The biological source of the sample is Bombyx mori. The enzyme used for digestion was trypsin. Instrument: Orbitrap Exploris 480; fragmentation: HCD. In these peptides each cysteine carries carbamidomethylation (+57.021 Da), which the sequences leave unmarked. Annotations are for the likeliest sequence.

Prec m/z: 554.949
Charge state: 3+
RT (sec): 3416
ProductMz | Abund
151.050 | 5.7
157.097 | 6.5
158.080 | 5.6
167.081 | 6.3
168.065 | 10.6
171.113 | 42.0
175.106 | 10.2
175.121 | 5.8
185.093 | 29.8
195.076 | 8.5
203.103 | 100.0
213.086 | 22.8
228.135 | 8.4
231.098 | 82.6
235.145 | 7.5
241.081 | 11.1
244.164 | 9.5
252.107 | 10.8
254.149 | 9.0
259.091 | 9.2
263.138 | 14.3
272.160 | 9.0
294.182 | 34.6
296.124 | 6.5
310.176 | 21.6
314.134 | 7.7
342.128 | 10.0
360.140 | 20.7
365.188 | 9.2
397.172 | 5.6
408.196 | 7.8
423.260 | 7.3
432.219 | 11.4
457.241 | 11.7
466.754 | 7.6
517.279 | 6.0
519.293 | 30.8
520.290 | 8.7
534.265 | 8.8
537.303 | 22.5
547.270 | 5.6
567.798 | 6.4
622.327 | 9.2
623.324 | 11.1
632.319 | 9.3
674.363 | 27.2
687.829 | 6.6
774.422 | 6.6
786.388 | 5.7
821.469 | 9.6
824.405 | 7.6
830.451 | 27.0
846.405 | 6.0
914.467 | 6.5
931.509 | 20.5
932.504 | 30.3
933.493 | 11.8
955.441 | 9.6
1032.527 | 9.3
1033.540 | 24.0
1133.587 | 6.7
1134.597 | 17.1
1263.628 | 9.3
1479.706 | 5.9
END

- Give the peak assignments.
  y2 +YK at 310.176, y3 +L at 423.260, y4 +N at 537.303, y5 +H at 674.363, y7 +GV at 830.451, y8 +T at 931.509, y10 +TT at 1133.587, b2 +GI at 171.113, b3 +T at 272.160, y4-H2O at 519.293, y8-NH3 at 914.467, y12-NH3 2+ at 687.829, b3-H2O at 254.149, a3 at 244.164, internal TEE-H2O at 342.128, internal TEE at 360.140, internal GVHN at 408.196

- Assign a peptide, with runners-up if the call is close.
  {"GITEETTTGVHNLYK": "almost certain"}

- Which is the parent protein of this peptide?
  Adenosylhomocysteinase (100101173, Q1HPU7), residues 151 to 165.

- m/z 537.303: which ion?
  You are looking at y4 at m/z 537.303, which corresponds to the last 4 residues (NLYK), charge 1+.

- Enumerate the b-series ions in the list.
  b2 and b3.

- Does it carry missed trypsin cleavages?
  Zero missed sites.